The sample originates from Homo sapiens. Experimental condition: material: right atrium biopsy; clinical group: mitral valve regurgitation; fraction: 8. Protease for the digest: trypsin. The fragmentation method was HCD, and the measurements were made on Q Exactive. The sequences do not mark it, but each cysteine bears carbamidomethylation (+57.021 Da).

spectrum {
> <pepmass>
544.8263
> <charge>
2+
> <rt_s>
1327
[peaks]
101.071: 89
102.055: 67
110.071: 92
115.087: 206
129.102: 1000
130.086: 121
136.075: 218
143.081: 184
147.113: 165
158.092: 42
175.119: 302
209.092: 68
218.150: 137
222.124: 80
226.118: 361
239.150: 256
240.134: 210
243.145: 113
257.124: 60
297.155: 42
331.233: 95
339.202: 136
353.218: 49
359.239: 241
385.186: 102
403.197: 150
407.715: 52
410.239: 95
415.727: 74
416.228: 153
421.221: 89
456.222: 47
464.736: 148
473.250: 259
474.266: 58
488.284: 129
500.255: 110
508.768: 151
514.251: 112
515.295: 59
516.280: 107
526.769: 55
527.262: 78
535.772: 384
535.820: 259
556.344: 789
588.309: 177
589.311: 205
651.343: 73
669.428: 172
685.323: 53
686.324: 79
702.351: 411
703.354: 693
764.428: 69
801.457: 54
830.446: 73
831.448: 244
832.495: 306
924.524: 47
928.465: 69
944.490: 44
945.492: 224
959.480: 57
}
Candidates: {"QKYLPQLAK": "99%"}
Calculated monoisotopic mass: 1087.6390 Da | Mass error: -0.9 ppm | Intensity explained: 41% | Protein match: Glutaryl-CoA dehydrogenase, mitochondrial (GCDH, Q92947) | Taxon: Homo sapiens | Observed mass: 1087.638 Da
Annotated peaks: y1-H2O 129.102 | y5 556.344 | y7 832.495 | parent-H2O^2 535.820 | b2-H2O 239.150 | Imm-Y 136.075 | b2-NH3 240.134 | y6 669.428 | y1 147.113 | b3-NH3 403.197 | y2 218.150 | int(LPQ) 339.202 | y1-NH3 130.086 | b4-NH3 516.280 | y3 331.233 | int(PQLA) 410.239 | a1 101.071 | b4-H2O 515.295 | b8-H2O 924.524